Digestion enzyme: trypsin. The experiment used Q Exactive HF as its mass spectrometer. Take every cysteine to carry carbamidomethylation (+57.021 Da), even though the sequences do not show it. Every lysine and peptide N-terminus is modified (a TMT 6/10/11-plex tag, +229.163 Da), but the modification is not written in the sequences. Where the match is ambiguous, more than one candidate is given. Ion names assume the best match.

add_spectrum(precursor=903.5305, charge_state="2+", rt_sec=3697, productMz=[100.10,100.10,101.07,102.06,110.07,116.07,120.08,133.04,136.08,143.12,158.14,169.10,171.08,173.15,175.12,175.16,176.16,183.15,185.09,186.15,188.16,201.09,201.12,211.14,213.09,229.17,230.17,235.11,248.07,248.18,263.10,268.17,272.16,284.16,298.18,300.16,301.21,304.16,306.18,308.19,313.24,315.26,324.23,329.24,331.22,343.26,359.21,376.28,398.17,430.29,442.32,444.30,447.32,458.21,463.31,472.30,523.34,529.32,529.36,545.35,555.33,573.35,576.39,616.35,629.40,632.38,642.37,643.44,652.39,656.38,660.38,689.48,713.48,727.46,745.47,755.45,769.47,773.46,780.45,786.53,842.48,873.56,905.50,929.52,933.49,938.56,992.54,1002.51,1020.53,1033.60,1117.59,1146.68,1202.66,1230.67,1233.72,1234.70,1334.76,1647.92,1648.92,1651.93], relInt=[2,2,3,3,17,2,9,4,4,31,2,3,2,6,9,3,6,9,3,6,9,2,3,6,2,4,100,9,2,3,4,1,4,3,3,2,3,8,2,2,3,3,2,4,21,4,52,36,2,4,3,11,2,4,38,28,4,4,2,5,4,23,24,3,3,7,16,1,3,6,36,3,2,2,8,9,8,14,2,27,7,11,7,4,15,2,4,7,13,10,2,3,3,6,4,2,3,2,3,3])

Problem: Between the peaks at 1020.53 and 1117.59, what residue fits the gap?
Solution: That is a gap of 97.06, so it matches proline (P) (residue mass 97.05).

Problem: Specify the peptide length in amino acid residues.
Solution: Residue count: 12.

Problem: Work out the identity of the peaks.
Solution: 376.28 = y1 | 463.31 = y2 | 576.39 = y3 | 689.48 = y4 | 786.53 = y5 | 873.56 = y6 | 1033.60 = y7 | 1146.68 = y8 | 1233.72 = y9 | 1334.76 = y10 | 359.21 = b1 | 472.30 = b2 | 573.35 = b3 | 660.38 = b4 | 773.46 = b5 | 933.49 = b6 | 1020.53 = b7 | 1117.59 = b8 | 1230.67 = b9 | 555.33 = b3-H2O | 642.37 = b4-H2O | 755.45 = b5-H2O | 1002.51 = b7-H2O | 331.22 = a1 | 444.30 = a2 | 545.35 = a3 | 632.38 = a4 | 745.47 = a5 | 905.50 = a6 | 992.54 = a7 | 1202.66 = a9 | 183.15 = PI-CO internal | 185.09 = SP internal | 201.12 = SI internal | 211.14 = PI internal | 248.07 = CS internal | 298.18 = SPI internal | 324.23 = PII internal | 458.21 = ICSP internal | 102.06 = immonium E | 133.04 = immonium C(cam) | 230.17 = intact tag

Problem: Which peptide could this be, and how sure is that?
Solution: ELTSICSPIISK
Confidence: firm

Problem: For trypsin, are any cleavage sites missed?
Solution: None.

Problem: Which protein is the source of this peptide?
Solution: Heat shock 70 kDa protein 4 (Hspa4, Q61316), residues 775 to 786.

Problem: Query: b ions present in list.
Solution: b1, b2, b3, b4, b5, b6, b7, b8 and b9.